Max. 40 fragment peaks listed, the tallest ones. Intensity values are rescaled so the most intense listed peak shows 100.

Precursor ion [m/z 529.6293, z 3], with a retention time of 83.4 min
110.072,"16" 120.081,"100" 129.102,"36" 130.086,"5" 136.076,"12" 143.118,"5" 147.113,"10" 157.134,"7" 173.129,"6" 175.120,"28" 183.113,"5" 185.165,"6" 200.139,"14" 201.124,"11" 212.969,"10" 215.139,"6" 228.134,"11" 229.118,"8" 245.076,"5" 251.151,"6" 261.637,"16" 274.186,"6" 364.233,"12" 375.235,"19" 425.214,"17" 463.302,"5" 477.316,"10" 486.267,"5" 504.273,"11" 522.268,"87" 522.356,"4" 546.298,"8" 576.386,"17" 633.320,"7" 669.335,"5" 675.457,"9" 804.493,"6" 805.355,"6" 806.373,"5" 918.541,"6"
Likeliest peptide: LLHLVVENFPSYR 0.99
PTMs: none | Molecular formula: C75H115N19O19 | Error: +2.8 ppm | Share of listed intensity explained: 65% | Bonds covered: 9 of 12 | Protein match: Queuosine 5'-phosphate N-glycosylase/hydrolase (QNG1, Q1JP73) | Precursor neutral mass: 1585.866 Da | Stretches of unproven order: L1-H3, S11-Y12
Assigned peaks: 175.120 is y1, 425.214 is y3, 522.268 is y4, 261.637 is y4++, 669.335 is y5, 364.233 is b3, 477.316 is b4, 576.386 is b5, 675.457 is b6, 804.493 is b7, 918.541 is b8, 201.124 is internal VE-CO, 229.118 is internal VE, 251.151 is internal LH, 463.302 is internal LHLV, 110.072 is imm. H, 120.081 is imm. F, 136.076 is imm. Y

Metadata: The sample originates from Bos taurus. The sample: strain: German Holstein; material: kidney cortex and medulla; medium: total mixed ration, 15% crude protein. The protein sample was treated with trypsin for digestion. Instrument of acquisition: Q Exactive HF.